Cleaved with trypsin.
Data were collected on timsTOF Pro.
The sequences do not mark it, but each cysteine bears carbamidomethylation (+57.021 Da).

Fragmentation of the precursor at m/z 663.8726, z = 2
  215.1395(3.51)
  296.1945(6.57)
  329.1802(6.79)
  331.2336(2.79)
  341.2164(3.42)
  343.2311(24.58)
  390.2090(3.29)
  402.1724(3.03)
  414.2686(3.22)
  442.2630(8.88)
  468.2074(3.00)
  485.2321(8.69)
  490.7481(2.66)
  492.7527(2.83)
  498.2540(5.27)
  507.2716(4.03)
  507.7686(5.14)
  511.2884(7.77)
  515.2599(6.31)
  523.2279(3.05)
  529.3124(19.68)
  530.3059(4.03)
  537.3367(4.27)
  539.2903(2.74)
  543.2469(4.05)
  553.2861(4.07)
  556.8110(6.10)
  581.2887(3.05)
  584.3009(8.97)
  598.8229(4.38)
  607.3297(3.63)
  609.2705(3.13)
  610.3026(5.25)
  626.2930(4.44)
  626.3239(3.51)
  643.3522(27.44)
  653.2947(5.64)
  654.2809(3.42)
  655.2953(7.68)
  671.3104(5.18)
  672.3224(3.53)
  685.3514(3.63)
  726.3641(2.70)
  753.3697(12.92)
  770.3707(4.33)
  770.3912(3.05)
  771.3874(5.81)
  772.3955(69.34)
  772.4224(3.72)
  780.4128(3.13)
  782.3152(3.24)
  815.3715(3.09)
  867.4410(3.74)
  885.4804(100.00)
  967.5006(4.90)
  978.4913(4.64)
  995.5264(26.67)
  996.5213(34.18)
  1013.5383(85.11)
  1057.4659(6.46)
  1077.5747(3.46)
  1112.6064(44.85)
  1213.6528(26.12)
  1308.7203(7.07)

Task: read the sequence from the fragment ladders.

The neutral mass of the precursor (m/z 663.8726, 2+) is 1325.731 Da.

y-ion ladder, read starting at the C-terminus, from H2O plus a proton (19.018):
y(n) 343.2311: +324.2133 = residues not identified by this step
y(n) 529.3124: +186.0813 = W
y(n) 643.3522: +114.0398 = N
y(n) 772.3955: +129.0433 = E
y(n) 885.4804: +113.0849 = L/I
y(n) 1013.5383: +128.0579 = Q
y(n) 1112.6064: +99.0681 = V
y(n) 1213.6528: +101.0464 = T
Between the last y ion and the whole peptide (MH+): 113.09 = L/I

From a start of one proton (1.007), the b ions read from the N-terminal end:
b2 215.1395: +214.1322 = a gap that may be L/I + T (this step gives no order)
b4 442.2630: +227.1235 = a gap that may be A + R, or L/I + N, or Q + V (this step gives no order)

These singly charged ions give only part of the sequence: LTVQLENW<324.2133>. L stands for leucine or isoleucine, which have the same mass.

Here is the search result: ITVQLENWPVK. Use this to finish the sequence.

324.2133: PVK, 324.216 by calculation
Whole peptide: calculated 1325.734 Da, measured 1325.731.

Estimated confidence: 99%
Fragment matches: 215.1395 b2, 296.1945 b3-H2O, 329.1802 TVQ internal, 341.2164 VQL internal, 343.2311 y3, 414.2686 a4, 442.2630 b4, 485.2321 QLEN internal, 507.2716 y8++, 507.7686 y8++ isotope, 529.3124 y4, 537.3367 b5-H2O, 556.8110 y9++, 598.8229 y10-NH3++, 607.3297 y10++, 626.3239 y5-NH3, 643.3522 y5, 772.3955 y6, 885.4804 y7, 995.5264 y8-H2O, 996.5213 y8-NH3, 1013.5383 y8, 1112.6064 y9, 1213.6528 y10